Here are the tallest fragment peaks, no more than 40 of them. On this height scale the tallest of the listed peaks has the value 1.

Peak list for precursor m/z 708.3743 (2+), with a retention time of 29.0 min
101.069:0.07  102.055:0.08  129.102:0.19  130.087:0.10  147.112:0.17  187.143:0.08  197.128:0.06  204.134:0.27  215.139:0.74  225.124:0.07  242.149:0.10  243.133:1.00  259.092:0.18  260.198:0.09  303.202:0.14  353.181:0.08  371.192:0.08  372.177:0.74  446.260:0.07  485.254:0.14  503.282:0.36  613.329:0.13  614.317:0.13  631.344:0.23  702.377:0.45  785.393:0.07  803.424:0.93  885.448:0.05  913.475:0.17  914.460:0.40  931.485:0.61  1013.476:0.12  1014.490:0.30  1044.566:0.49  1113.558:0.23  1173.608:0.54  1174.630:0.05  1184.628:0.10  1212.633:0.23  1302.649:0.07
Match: IEELQTAQGGEIK (confidence 0.99)
Calculated mass: 1414.7304 Da | Share of listed intensity explained: 81% | Bonds covered: 11 of 12 | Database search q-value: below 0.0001 | Species: Sordaria macrospora | Measured neutral mass: 1414.734 Da
Fragment annotation: 101.069 = Imm-Q, 102.055 = Imm-E, 129.102 = y1-H2O, 130.087 = y1-NH3, 147.112 = y1, 215.139 = a2, 225.124 = b2-H2O, 242.149 = internal LQ, 243.133 = b2, 259.092 = internal EE, 260.198 = y2, 353.181 = internal ELQ-H2O, 371.192 = internal ELQ, 372.177 = b3, 446.260 = y4, 485.254 = b4, 503.282 = y5, 614.317 = y6-NH3, 631.344 = y6, 702.377 = y7, 785.393 = b7, 803.424 = y8, 914.460 = y9-NH3, 931.485 = y9, 1044.566 = y10, 1173.608 = y11, 1302.649 = y12

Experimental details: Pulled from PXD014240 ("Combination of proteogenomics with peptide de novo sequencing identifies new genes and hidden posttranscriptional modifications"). Sample organism: Sordaria macrospora. Sample conditions: strain: R19027 (wild type); genotype: wild type; genome: PRJNA391581; material: mycelium; time: 7 days; medium: BMM liquid medium; method: trypsin digestion, pH 8. The proteins underwent trypsin digestion.